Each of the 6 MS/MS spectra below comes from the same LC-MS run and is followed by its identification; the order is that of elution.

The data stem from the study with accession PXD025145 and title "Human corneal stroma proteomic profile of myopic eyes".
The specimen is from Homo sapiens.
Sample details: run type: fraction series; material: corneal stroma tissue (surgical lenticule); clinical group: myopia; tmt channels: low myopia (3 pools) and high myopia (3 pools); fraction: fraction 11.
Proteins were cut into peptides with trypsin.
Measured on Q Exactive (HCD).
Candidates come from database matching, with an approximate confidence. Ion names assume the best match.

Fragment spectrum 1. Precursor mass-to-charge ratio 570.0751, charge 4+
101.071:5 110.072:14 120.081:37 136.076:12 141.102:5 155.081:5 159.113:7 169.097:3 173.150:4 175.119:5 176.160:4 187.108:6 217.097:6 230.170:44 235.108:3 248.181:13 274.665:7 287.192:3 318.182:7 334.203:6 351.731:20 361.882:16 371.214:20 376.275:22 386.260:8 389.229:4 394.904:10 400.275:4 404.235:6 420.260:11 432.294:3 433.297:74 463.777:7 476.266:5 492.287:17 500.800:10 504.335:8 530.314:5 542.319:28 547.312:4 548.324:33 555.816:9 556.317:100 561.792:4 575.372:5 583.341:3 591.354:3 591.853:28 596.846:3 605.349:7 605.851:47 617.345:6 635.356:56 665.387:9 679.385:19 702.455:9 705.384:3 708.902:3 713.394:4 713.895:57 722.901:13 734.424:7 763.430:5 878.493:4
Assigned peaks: y1 +K[TMT6plex] at 376.275; y2 +G at 433.297; y3 +N[Deamidated] at 548.324; y3(2+) at 274.665; y4 +S at 635.356; y4(2+) at 318.182; y5 +V at 734.424; b2 +[TMT6plex]-K[TMT6plex]D at 702.455; b2(2+) at 351.731; b3(2+) +H at 420.260; b4(2+) +S at 463.777; b5(2+) +G at 492.287; b6(2+) +Q at 556.317; b6(3+) at 371.214; b7(2+) +V at 605.851; b7(3+) at 404.235; b8(2+) +F at 679.385; b9(2+) +S at 722.901; y3-H2O at 530.314; y4-H2O at 617.345; b6-H2O(2+) at 547.312; b7-H2O(2+) at 596.846; b9-H2O(2+) at 713.895; b10-H2O(2+) at 763.430; SV-CO internal at 159.113; SV-H2O internal at 169.097; SV internal at 187.108; FS-H2O internal at 217.097; FS internal at 235.108; imm Q at 101.071; imm H at 110.072; imm F at 120.081; whole tag at 230.170
Candidates, best first:
1) [TMT6plex]-K[TMT6plex]DHSGQVFSVVSN[Deamidated]GK[TMT6plex]	0.99
Formula: C92[13C]12H168N23[15N]3O30 | Bond coverage: 13 of 14 | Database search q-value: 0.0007 | Source protein: Thrombospondin-1 (THBS1, P07996) | Position in protein: 110-124

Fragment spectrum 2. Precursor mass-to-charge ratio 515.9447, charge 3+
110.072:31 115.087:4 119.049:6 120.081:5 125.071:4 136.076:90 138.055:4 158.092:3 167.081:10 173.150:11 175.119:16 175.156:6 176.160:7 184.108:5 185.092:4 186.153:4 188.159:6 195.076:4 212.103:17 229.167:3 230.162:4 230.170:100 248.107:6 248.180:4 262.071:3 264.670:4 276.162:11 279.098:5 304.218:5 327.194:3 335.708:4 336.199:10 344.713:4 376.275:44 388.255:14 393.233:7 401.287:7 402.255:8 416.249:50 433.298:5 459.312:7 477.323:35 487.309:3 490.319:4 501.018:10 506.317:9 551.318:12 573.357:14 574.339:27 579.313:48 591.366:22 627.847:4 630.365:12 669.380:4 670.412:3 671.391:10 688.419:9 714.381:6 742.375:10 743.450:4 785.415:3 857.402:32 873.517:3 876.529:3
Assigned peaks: y1 +K[TMT6plex] at 376.275; y2 +T at 477.323; y3 +N at 591.366; y4 +P at 688.419; y4(2+) at 344.713; b1 +[TMT6plex]-W at 416.249; b2 +Y at 579.313; b3 +Y at 742.375; b4 +D at 857.402; y2-H2O at 459.312; y2-H2O(2+) at 230.162; y3-H2O at 573.357; y3-NH3 at 574.339; y4-H2O at 670.412; y4-NH3 at 671.391; y4-H2O(2+) at 335.708; y4-NH3(2+) at 336.199; a1 at 388.255; a2 at 551.318; a3 at 714.381; PN-CO internal at 184.108; PN internal at 212.103; YD internal at 279.098; imm Y at 136.076; whole tag at 230.170
Candidates, best first:
1) [TMT6plex]-WYYDPNTK[TMT6plex] selected as M+1	0.99
Formula: C68[13C]8H107N13[15N]2O19 | Bond coverage: 7 of 7 | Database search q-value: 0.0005 | Source protein: Collagen alpha-3(VI) chain (COL6A3, P12111) | Position in protein: 3128-3135

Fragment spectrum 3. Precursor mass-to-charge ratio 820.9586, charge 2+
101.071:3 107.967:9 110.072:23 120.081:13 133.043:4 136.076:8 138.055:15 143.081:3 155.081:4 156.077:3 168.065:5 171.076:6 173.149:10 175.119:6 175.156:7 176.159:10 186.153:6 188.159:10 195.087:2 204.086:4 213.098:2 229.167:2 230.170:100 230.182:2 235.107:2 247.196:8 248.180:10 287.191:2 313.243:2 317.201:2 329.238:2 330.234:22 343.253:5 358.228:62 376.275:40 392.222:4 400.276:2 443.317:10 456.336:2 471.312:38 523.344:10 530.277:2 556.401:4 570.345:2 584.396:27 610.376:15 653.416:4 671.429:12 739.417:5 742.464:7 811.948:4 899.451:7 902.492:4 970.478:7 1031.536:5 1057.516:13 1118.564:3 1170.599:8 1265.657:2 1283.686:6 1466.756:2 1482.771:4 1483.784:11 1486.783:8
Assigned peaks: y1 +K[TMT6plex] at 376.275; y2 +F at 523.344; y3 +S at 610.376; y4 +E at 739.417; y5 +C[Carbamidomethyl] at 899.451; y6 +A at 970.478; y7 +S at 1057.516; y8 +L at 1170.599; y9 +L at 1283.686; b1 +[TMT6plex]-Q at 358.228; b2 +L at 471.312; b3 +L at 584.396; b4 +S at 671.429; b5 +A at 742.464; b6 +C[Carbamidomethyl] at 902.492; b7 +E at 1031.536; b8 +S at 1118.564; b4-H2O at 653.416; a1 at 330.234; a2 at 443.317; a3 at 556.401; parent-H2O(2+) at 811.948; SF internal at 235.107; imm Q at 101.071; imm F at 120.081; imm C(cam) at 133.043; whole tag at 230.170
Candidates, best first:
1) [TMT6plex]-QLLSAC[Carbamidomethyl]ESFK[TMT6plex]	0.99
Formula: C67[13C]8H123N15[15N]2O21S | Bond coverage: 9 of 9 | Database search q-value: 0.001 | Source protein: Nicotinamide N-methyltransferase (NNMT, P40261) | Position in protein: 70-79 | Cleavage: one end was not made by the enzyme

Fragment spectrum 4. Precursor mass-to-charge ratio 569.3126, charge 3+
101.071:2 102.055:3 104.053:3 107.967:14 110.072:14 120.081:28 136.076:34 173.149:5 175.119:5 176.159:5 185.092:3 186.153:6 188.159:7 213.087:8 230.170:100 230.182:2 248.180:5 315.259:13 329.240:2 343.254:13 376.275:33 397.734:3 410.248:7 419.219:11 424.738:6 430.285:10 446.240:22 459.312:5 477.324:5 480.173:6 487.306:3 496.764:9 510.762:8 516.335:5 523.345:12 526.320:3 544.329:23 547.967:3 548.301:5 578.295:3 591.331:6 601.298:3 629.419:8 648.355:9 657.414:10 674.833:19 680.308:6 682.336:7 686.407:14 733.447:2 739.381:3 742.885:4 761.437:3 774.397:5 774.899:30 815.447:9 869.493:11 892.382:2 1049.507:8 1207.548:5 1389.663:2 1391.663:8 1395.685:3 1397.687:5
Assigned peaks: y1 +K[TMT6plex] at 376.275; y2 +F at 523.345; y3 +Y at 686.407; y4 +E at 815.447; y6 +PD[Cation:Na] at 1049.507; y9(2+) +SNI at 682.336; b1 +[TMT6plex]-I at 343.254; b2 +S at 430.285; b3 +N at 544.329; b4 +I at 657.414; b3-H2O at 526.320; a1 at 315.259; a3 at 516.335; a4 at 629.419; imm E at 102.055; imm F at 120.081; imm Y at 136.076; whole tag at 230.170
Candidates, best first:
1) [TMT6plex]-ISNIPDEYFK[TMT6plex] and a sodium ion in place of a proton (+21.982 Da), position not fixed by the fragments	0.90
Source protein: Lumican (LUM, P51884) | Position in protein: 217-226

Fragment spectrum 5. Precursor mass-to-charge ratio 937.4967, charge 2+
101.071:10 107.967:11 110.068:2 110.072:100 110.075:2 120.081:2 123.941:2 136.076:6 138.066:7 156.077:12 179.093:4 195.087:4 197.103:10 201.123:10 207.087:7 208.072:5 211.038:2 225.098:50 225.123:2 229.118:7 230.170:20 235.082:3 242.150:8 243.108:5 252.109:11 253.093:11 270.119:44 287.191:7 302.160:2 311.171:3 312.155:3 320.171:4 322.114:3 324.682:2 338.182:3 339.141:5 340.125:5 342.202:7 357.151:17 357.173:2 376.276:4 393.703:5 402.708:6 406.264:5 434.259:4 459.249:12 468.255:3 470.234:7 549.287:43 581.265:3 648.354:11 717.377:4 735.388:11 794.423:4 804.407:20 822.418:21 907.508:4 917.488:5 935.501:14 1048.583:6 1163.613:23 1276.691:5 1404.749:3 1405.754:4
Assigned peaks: y2 +HN at 270.119; y3 +S at 357.151; y4 +L at 470.234; b1 +[TMT6plex]-G at 287.191; b2 +F at 434.259; b3 +D at 549.287; b4 +V at 648.354; b5 +S at 735.388; b6 +S at 822.418; b7 +I at 935.501; b8 +L at 1048.583; b9 +D at 1163.613; b10 +L at 1276.691; b11 +Q at 1404.749; y2-H2O at 252.109; y2-NH3 at 253.093; y3-H2O at 339.141; y3-NH3 at 340.125; y5-NH3 at 581.265; b5-H2O at 717.377; b6-H2O at 804.407; b7-H2O at 917.488; a2 at 406.264; a6 at 794.423; a7 at 907.508; SH-CO internal at 197.103; SI internal at 201.123; SH-H2O internal at 207.087; SH internal at 225.098; LD internal at 229.118; LQ internal at 242.150; LSH-H2O internal at 320.171; LSH internal at 338.182; ILD internal at 342.202; DLQ internal at 357.173; imm Q at 101.071; imm H at 110.072; imm F at 120.081; whole tag at 230.170; b11 iso1 at 1405.754
Candidates, best first:
1) [TMT6plex]-GFDVSSILDLQLSHN	0.99
Formula: C80[13C]4H133N20[15N]O27 | Bond coverage: 13 of 14 | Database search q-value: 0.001 | Source protein: Keratocan (KERA, O60938) | Position in protein: 258-272 | Cleavage: one end was not made by the enzyme

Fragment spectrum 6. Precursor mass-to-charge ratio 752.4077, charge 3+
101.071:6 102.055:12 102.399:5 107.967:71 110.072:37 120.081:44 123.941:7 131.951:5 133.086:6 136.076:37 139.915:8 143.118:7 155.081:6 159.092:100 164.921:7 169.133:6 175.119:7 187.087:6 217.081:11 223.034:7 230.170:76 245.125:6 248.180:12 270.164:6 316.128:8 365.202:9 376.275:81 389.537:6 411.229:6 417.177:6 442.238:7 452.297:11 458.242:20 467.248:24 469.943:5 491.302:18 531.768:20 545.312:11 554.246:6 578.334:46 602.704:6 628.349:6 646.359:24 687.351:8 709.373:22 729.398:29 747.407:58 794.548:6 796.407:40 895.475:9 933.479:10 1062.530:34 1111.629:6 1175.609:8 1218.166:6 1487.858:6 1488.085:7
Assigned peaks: y1 +K[TMT6plex] at 376.275; y2 +D at 491.302; y3 +S at 578.334; y4 +M at 709.373; y5 +S at 796.407; y6 +V at 895.475; b3 +[TMT6plex]-DSI at 545.312; b4 +T at 646.359; b5 +T at 747.407; b6 +W at 933.479; b7 +E at 1062.530; b8 +I at 1175.609; b4-H2O at 628.349; b5-H2O at 729.398; WE internal at 316.128; TWE internal at 417.177; imm E at 102.055; imm W at 159.092; whole tag at 230.170
Candidates, best first:
1) [TMT6plex]-DSITTWEILAVSMSDK[TMT6plex] selected as M+1	0.99
Formula: C94[13C]8H166N20[15N]2O32S | Bond coverage: 12 of 15 | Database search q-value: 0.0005 | Source protein: Complement C3 (C3, P01024) | Position in protein: 797-812